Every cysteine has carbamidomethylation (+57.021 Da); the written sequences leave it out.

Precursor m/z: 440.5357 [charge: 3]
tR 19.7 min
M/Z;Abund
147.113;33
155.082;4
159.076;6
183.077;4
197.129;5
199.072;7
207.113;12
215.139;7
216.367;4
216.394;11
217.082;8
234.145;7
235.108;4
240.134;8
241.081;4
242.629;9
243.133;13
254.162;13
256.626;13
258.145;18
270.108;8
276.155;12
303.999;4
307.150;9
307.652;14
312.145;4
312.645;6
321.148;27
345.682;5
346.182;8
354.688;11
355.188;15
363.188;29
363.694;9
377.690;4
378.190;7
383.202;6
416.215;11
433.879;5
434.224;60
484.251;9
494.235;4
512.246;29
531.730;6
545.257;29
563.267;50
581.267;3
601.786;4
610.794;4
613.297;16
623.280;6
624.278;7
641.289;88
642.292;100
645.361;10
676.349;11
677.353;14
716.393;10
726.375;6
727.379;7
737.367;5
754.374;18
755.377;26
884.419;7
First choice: SAVSECHLSDSK
Certainty: highly likely, 90%
Mods: only the fixed ones; Monoisotopic mass: 1318.5823 Da; Error: +2.2 ppm; Protein match: Family with sequence similarity 135 member A (FAM135A, A0AAA9S7A0); Protein positions: 884-895; Neutral mass: 1318.585 Da; Order not shown by the fragments: S1-A2, S4-D10
Peaks accounted for: [(147.113, "y1"), (258.145, "b3"), (240.134, "b3-H2O"), (234.145, "y2"), (531.730, "y9^2"), (159.076, "b2"), (581.267, "y10^2")]

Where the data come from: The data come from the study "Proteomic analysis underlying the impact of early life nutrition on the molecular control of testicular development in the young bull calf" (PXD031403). The sample analysed here came from Bos taurus. Conditions of this sample: material: testes parenchyma. Protease used: trypsin. Tandem mass spectra were obtained on Q Exactive by means of HCD fragmentation.